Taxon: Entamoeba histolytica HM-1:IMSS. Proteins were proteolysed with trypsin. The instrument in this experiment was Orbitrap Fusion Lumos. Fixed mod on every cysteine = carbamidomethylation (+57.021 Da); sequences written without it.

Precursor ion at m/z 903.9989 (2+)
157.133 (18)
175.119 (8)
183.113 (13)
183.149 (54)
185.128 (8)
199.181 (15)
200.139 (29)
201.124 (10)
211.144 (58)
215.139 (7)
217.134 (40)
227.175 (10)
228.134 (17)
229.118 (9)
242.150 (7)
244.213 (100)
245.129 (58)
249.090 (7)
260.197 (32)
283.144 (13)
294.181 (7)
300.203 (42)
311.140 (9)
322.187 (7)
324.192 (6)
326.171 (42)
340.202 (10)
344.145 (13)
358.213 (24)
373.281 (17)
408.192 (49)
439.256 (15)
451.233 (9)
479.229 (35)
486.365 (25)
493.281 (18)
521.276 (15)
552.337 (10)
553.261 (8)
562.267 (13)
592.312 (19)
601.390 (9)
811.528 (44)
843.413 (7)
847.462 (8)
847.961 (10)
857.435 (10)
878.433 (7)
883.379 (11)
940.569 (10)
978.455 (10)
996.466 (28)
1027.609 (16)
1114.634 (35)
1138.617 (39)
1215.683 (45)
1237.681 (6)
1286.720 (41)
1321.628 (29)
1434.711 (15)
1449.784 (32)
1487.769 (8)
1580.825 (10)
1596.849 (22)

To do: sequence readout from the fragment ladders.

Precursor at m/z 903.9989 and 2+, hence neutral mass 1805.983 Da.

y series, read from the C-terminus, beginning at water plus a proton (19.018):
y2 260.197: +241.179 = a gap, perhaps K + L/I
y3 373.281: +113.084 = L/I
y4 486.365: +113.084 = L/I
y5 601.390: +115.025 = D
y7 811.528: +210.138 = a gap, perhaps L/I + P
y8 940.569: +129.041 = E
y9 1027.609: +87.040 = S
y10 1114.634: +87.025 = S
y11 1215.683: +101.049 = T
y12 1286.720: +71.037 = A
y13 1449.784: +163.064 = Y
y14 1596.849: +147.065 = F
Spacing between the final y ion and MH+: 210.14 = a gap, perhaps L/I + P

b ladder, starting at 1.007 for a proton, read from the N-terminus:
b2 211.144: +210.137 = a gap, perhaps L/I + P
b3 358.213: +147.069 = F
b4 521.276: +163.063 = Y
b5 592.312: +71.036 = A
b? 996.466: +404.154 = a gap that this step does not resolve
b? 1321.628: +325.162 = a gap that this step does not resolve
b? 1434.711: +113.083 = L/I
Subtracting water and the last b ion from MH+: 354.27 = a gap that this step does not resolve

These steps get as far as [210.137 Da]FYATSSE[210.138 Da]DLL[241.179 Da], leaving the gaps open. L is written for L/I.

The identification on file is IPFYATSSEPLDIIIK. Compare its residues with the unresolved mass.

IP accounts for the 210.137 gap (calc. 210.137).
PL accounts for the 210.138 gap (calc. 210.137).
IK accounts for the 241.179 gap (calc. 241.179).
Whole peptide: calculated 1805.982 Da, measured 1805.983.

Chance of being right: 99%
Peak assignments: a2+ 183.15 | internal-II-CO 199.18 | internal-LD-CO 201.12 | b2+ 211.14 | internal-PF-CO 217.13 | internal-II 227.18 | internal-LD 229.12 | internal-PF 245.13 | y2+ 260.20 | internal-FY-CO 283.14 | internal-FY 311.14 | internal-PLD 326.17 | b3-H2O+ 340.20 | b3+ 358.21 | y3+ 373.28 | internal-PFY 408.19 | internal-PLDI 439.26 | internal-PFYA 479.23 | y4+ 486.37 | a4+ 493.28 | b4+ 521.28 | internal-PLDII 552.34 | b5+ 592.31 | y5+ 601.39 | y7+ 811.53 | y15++ 847.46 | y15++ isotope 847.96 | y8+ 940.57 | b9-H2O+ 978.46 | b9+ 996.47 | y9+ 1027.61 | y10+ 1114.63 | y11+ 1215.68 | y12+ 1286.72 | b12+ 1321.63 | b13+ 1434.71 | y13+ 1449.78 | y14+ 1596.85